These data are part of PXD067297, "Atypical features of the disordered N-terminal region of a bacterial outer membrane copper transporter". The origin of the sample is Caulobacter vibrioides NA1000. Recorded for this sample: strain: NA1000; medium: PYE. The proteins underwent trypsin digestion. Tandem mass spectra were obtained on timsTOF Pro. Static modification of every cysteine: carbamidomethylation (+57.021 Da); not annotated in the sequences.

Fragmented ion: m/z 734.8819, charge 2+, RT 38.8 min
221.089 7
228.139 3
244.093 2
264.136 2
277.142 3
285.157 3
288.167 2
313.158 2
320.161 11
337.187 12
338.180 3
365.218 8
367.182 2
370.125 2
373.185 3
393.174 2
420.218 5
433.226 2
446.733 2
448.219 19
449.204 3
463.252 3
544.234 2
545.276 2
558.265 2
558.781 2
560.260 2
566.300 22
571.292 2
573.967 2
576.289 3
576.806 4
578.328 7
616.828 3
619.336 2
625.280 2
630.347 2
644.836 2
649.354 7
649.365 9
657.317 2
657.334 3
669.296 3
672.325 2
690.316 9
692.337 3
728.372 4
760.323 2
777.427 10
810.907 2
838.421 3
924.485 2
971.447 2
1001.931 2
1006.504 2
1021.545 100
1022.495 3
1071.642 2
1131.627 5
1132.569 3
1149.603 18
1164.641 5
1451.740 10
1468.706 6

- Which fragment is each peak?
  365.218 (y3), 578.328 (y5), 649.365 (y6), 777.427 (y7), 924.485 (y8), 1021.545 (y9), 1149.603 (y10), 221.089 (b2), 320.161 (b3), 448.219 (b4), 545.276 (b5), 692.337 (b6), 1132.569 (y10-NH3), 644.836 (y12-NH3²⁺), 285.157 (int(GVQ)), 373.185 (int(QPF)), 558.265 (int(PFQAN)), 657.334 (int(PFQANV))

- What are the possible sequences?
  YGVQPFQANVAFK - 99%

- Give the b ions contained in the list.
  b2, b3, b4, b5 and b6.